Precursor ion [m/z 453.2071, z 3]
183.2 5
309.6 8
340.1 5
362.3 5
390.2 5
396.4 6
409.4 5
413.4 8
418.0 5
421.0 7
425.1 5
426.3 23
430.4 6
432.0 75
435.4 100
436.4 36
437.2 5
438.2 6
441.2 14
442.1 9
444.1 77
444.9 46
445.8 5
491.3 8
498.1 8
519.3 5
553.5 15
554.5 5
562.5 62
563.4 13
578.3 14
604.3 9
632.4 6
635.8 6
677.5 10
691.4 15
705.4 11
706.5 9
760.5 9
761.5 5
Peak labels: 309.6 = y5^2 | 441.2 = y7^2 +FD | 498.1 = y8^2 +N | 562.5 = y9^2 +E | 635.8 = y10^2 +M[+15.9949] | 432.0 = y7-H2O^2 | 553.5 = y9-H2O^2
Top candidate: SM[+15.9949]ENFDNQTKK
How sure: fairly confident
Theoretical neutral mass: 1356.5980 Da
Error: +1.1 ppm
Intensity explained: 28%
Bond coverage: 5 of 10
Observed mass: 1356.599 Da
Order taken from the database: F5-D6, N7-K11

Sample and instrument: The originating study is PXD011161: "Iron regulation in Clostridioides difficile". Sampled organism(s): Clostridioides difficile 050-P50-2011. The study examines how Clostridioides difficile adapts to iron limitation and what role the ferric uptake regulator Fur plays, using transcriptomics, proteomics and metabolomics. Wild type and a fur mutant were grown in minimal medium with low (0.2 µM) or high (15 µM) iron and harvested in exponential phase. Recorded for this sample: material: cells (cytoplasmic proteome); genotype: wild type; treatment: high iron; dose: 15 µM iron; time: exponential growth phase; medium: Clostridium difficile minimal medium (CDMM). The sample was digested using trypsin. MS instrument: LTQ Orbitrap Elite | fragmentation: CID. MS2 resolution: low (0.5 m/z tolerance).